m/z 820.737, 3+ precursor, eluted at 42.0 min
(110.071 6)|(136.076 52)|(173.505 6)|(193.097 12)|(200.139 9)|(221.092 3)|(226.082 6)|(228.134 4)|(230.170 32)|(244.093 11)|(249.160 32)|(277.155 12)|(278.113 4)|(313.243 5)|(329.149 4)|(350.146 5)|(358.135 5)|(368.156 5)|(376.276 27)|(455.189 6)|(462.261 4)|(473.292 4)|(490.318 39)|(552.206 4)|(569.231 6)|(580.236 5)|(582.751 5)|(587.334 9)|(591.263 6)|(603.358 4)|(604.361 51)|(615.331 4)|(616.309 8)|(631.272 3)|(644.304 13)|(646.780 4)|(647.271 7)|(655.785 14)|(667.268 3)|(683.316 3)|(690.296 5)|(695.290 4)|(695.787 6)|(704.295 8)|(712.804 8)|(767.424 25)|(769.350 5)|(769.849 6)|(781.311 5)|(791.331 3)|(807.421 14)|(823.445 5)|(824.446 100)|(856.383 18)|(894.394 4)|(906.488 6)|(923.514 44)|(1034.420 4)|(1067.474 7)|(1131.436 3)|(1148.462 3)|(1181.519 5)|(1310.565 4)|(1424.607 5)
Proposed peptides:
* YLTEHPDPNNENIVGYNNK(tmt) (prob. 99%)
Modified residues: a TMT 6/10/11-plex tag on K19; Elemental formula: C105[13C]4H163N28[15N]O36; Monoisotopic mass: 2459.1920 Da; Organism: Homo sapiens; Observed mass: 2459.189 Da
Peak annotations:
| m/z | ion |
|---|---|
| 110.071 | imm H |
| 136.076 | imm Y |
| 193.097 | int(GY-CO) |
| 200.139 | int(NI-CO) |
| 221.092 | int(GY) |
| 226.082 | int(NE-H2O) |
| 228.134 | int(NI) |
| 230.170 | tag ion |
| 244.093 | int(NE) |
| 249.160 | a2 |
| 277.155 | b2 |
| 278.113 | int(YN) |
| 350.146 | int(HPD) |
| 358.135 | int(NNE) |
| 368.156 | int(TEH) |
| 376.276 | y1 |
| 455.189 | int(PNNE) |
| 462.261 | y6^2+ |
| 473.292 | y2-NH3 |
| 490.318 | y2 |
| 569.231 | int(PNNEN) |
| 582.751 | b10-NH3^2+ |
| 587.334 | y3-NH3 |
| 591.263 | b10^2+ |
| 604.361 | y3 |
| 616.309 | a5 |
| 644.304 | b5 |
| 646.780 | b11-H2O^2+ |
| 647.271 | b11-NH3^2+ |
| 655.785 | b11^2+ |
| 667.268 | int(PDPNNE) |
| 704.295 | b12-NH3^2+ |
| 712.804 | b12^2+ |
| 767.424 | y4 |
| 769.350 | b13^2+ |
| 769.849 | b13^2+ isotope |
| 807.421 | y5-NH3 |
| 824.446 | y5 |
| 856.383 | b7 |
| 906.488 | y6-NH3 |
| 923.514 | y6 |
| 1067.474 | b9 |
| 1181.519 | b10 |
| 1310.565 | b11 |
| 1424.607 | b12 |

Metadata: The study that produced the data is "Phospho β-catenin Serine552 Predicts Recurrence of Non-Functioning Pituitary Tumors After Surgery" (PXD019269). The sample derives from Homo sapiens. The protease here was trypsin. The mass spectrometer used was LTQ Orbitrap, with HCD as the fragmentation method.